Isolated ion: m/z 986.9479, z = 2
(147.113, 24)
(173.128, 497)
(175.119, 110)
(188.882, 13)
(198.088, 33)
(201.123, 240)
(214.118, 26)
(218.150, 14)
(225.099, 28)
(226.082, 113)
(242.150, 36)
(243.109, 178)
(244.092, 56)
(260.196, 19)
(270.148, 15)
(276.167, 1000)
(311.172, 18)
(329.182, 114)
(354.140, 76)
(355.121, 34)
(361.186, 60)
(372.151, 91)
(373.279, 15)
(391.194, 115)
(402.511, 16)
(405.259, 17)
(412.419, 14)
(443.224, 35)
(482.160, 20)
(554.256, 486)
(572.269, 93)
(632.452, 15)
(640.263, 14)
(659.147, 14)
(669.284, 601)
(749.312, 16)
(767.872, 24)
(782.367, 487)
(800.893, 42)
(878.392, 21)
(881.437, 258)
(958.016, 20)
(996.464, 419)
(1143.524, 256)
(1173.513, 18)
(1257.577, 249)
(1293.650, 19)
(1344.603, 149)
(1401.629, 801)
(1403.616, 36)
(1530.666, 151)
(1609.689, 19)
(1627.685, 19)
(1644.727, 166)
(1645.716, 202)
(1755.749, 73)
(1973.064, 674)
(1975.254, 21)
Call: SIQNEGSNFDVIDYDTR - almost certain, 99%
Modifications: none
Elemental formula: C83H125N23O33
Calculated mass: 1971.8810 Da
Error: +0.1 ppm
Matched intensity: 85%
Protein match: Putative CRISPR-associated protein Cas8a1 (cas8a1, A0A060HUV4)
Protein's organism: Nitrososphaera viennensis
Fragment annotation: y2 (276.167); y12 (1401.629); y5 (669.284); a2 (173.128); y6 (782.367); y4 (554.256); y8 (996.464); y7 (881.437); y9 (1143.524); y10 (1257.577); b2 (201.123); y14 iso1 (1645.716); internal QN (243.109); y14 (1644.727); y13 (1530.666); y11 (1344.603); y3 (391.194); b3 (329.182); internal NE-H2O (226.082); y1 (175.119); b5 (572.269); internal QNE (372.151); internal QNE-H2O (354.140); y15-NH3 (1755.749); internal NE (244.092); internal IQ (242.150); b4 (443.224); y14-NH3 (1627.685); b11-H2O (1173.513); b3-H2O (311.172)

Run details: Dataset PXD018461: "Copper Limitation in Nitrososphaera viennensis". Sample source (organism): Nitrososphaera viennensis EN76. Recorded for this sample: strain: EN76; material: cells; treatment: copper limitation (TETA chelator); time: 13 days; extract: TRIzol protein extract. The protease here was trypsin. The experiment used Q Exactive Plus as its mass spectrometer. Where isotope peaks gave a fragment's charge, it was converted to its singly charged m/z.